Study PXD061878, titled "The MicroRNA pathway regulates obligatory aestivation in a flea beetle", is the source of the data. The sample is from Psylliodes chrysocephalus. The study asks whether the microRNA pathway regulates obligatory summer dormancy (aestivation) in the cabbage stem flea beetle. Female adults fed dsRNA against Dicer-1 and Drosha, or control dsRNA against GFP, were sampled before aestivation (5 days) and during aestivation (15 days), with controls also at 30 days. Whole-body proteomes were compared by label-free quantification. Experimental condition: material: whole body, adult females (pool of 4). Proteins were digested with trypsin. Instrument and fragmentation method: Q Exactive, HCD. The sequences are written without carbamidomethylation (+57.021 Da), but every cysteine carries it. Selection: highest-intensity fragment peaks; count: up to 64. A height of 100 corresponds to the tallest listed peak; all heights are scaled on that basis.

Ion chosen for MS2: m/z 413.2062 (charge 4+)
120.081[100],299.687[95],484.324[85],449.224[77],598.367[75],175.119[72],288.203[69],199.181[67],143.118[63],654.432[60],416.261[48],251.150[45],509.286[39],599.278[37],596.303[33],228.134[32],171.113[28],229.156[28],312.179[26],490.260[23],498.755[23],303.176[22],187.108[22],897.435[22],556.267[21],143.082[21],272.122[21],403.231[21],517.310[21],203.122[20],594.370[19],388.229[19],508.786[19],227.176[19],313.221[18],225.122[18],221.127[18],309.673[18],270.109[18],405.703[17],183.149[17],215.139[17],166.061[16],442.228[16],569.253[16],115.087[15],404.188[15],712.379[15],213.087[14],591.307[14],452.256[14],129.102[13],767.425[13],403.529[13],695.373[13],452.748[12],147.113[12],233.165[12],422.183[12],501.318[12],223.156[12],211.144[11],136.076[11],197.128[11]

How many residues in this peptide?
Number of residues: 15.

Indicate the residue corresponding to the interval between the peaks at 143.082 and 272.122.
Subtraction gives 129.040, which matches the residue mass of glutamate (E) (129.043).

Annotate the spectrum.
[(175.119, "y1"), (312.179, "y2"), (225.122, "y3++"), (596.303, "y4"), (695.373, "y5"), (405.703, "y6++"), (897.435, "y7"), (449.224, "y7++"), (498.755, "y8++"), (556.267, "y9++"), (403.529, "y10+++"), (143.082, "b2"), (272.122, "b3"), (442.228, "b5"), (115.087, "a2"), (270.109, "int. GPD"), (120.081, "F immonium")]

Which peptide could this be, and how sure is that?
1) AAELGPDVSDVFHHR (0.99)

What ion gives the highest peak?
Peak at m/z 120.081, assigned F immonium: the immonium ion of phenylalanine.